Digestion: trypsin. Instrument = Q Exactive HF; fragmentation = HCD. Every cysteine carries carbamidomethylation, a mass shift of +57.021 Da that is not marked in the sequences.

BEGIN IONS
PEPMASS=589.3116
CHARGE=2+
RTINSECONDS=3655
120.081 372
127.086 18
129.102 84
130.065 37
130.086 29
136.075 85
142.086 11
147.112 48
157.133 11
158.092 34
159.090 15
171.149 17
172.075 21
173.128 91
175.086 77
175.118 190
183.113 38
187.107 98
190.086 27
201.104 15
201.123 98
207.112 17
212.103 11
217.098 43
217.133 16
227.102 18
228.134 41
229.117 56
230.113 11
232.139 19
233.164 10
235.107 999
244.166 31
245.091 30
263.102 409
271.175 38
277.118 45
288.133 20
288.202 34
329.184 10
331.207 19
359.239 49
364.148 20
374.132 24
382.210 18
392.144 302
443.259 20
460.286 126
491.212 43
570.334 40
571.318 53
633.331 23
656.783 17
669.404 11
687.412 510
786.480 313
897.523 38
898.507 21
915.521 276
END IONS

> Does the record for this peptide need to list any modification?
Nope.

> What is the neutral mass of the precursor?
Evaluating 2 × (m/z − 1.00728) gives 1176.609 Da.

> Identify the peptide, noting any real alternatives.
DFEVVQTALR
Conf.: 0.99
Other possibilities: nothing close

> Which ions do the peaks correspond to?
120.08: Imm-F
158.09: y1-NH3
175.12: y1
201.12: internal-EV-CO
212.10: internal-QT-H2O
228.13: internal-VQ
229.12: internal-EV
230.11: internal-QT
235.11: a2
245.09: b2-H2O
263.10: b2
271.18: y2-NH3
277.12: internal-FE
288.20: y2
359.24: y3
364.15: a3
374.13: b3-H2O
392.14: b3
443.26: y4-NH3
460.29: y4
491.21: b4
570.33: y5-H2O
571.32: y5-NH3
669.40: y6-H2O
687.41: y6
786.48: y7
915.52: y8

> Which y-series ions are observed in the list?
y1, y2, y3, y4, y6, y7 and y8.

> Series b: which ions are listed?
b2, b3 and b4.